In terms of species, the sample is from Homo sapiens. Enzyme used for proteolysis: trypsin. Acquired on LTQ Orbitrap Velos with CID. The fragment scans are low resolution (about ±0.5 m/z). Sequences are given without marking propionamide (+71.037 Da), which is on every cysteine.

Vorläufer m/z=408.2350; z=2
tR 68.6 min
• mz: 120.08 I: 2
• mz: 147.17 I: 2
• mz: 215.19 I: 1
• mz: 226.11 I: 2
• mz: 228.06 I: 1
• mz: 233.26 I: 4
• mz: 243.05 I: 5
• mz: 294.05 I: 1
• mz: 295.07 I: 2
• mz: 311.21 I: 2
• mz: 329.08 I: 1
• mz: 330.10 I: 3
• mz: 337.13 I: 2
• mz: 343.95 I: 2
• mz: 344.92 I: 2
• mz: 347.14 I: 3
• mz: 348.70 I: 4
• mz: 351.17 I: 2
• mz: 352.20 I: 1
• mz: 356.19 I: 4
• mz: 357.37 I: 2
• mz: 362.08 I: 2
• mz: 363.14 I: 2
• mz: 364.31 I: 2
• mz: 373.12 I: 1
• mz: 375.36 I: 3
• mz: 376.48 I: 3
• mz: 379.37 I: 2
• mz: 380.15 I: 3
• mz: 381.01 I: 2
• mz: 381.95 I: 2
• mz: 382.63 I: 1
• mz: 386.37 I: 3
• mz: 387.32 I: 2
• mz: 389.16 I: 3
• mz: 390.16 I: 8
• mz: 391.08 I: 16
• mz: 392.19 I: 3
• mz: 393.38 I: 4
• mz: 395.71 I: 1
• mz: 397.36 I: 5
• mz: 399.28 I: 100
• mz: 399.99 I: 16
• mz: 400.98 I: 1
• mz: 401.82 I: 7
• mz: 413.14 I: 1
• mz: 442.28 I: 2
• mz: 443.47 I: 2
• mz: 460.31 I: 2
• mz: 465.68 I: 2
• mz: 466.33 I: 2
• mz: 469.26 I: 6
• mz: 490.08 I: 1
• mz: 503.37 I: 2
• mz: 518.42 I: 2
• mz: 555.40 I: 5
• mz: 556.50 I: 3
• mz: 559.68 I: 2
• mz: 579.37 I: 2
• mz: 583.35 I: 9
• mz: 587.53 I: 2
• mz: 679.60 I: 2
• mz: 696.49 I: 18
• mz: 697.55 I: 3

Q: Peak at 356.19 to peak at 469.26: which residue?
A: With a residue mass of 113.08, leucine or isoleucine (L/I) matches the gap of 113.07.

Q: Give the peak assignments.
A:
y1: 120.08
y2: 233.26
y3: 347.14
b2: 243.05
b3: 356.19
b4: 469.26
b5: 583.35
b6: 696.49
y4-H2O: 442.28
b2-NH3: 226.11
precursor-H2O 2+: 399.28
precursor-NH3 2+: 399.99
b6 iso1: 697.55

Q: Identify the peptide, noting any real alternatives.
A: NQILNLT - confident, 98%

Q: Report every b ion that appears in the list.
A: b2, b3, b4, b5 and b6.

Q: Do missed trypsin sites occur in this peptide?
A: No site was missed.

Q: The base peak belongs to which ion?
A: m/z: 399.28 | Ion: precursor-H2O 2+ | Description: the whole peptide after loss of water

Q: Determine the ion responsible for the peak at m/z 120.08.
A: The ion at m/z 120.08 is y1, corresponding to the last residue (T), charge 1+.